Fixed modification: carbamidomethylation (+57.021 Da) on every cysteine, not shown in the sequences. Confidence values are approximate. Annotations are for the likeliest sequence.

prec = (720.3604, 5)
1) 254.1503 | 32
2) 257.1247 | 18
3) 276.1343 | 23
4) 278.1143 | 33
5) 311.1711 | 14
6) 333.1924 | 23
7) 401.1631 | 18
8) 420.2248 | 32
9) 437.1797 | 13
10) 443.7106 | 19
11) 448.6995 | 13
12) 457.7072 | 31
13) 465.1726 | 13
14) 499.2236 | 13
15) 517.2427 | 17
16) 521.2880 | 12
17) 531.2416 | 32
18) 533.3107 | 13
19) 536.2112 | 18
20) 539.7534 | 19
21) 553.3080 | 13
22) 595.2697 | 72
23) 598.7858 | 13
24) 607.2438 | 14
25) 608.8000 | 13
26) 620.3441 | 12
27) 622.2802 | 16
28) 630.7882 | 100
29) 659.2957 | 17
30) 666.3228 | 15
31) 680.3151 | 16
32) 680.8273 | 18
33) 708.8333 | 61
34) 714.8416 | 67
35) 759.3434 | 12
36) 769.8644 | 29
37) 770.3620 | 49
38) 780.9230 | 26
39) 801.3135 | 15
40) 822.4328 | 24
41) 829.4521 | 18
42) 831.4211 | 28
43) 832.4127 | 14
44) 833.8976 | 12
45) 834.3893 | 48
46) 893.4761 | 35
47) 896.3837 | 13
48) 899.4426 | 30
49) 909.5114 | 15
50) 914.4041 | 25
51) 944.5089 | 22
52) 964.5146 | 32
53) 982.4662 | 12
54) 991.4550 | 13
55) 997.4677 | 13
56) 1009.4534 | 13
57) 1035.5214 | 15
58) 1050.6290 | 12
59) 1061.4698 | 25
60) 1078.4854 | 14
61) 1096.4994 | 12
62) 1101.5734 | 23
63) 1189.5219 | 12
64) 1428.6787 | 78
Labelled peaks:
333.1924  y2+ +WK
420.2248  y3+ +S
533.3107  y4+ +L
620.3441  y5+ +S
822.4328  y7+ +TT
893.4761  y8+ +A
964.5146  y9+ +A
1101.5734  y10+ +H
608.8000  y11++ +D
666.3228  y12++ +D
1428.6787  y13+ +P
714.8416  y13++
899.4426  y16++ +LQQ
276.1343  b2+ +KM[Oxidation]
801.3135  b7+
401.1631  b7++
914.4041  b8+ +L
457.7072  b8++
1061.4698  b9+ +F
531.2416  b9++
1189.5219  b10+ +Q
595.2697  b10++
630.7882  b11++ +A
680.3151  b12++ +V
708.8333  b13++ +G
769.8644  y14-H2O++
770.3620  y14-NH3++
833.8976  y15-H2O++
834.3893  y15-NH3++
896.3837  b8-H2O+
448.6995  b8-H2O++
622.2802  b11-NH3++
257.1247  internal QQ
465.1726  internal PDDH
536.2112  internal PDDHA
607.2438  internal PDDHAA
Peptide call: KM[Oxidation]EHDGSLFQAVGIGTLLQQPDDHAATTSLSWK, confident
PTMs: oxidation on M2
Chemical formula: C157H245N43O52S
Intensity explained: 70%
Cleavages seen: 20 of 32
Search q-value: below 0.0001
Species: Homo sapiens

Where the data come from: Species: Homo sapiens. The sample: material: in vitro kinase reaction (recombinant GST-HIF1a); treatment: kinase: PLK1 T210D (active). Protease for the digest: trypsin. Instrument: Q Exactive, HCD.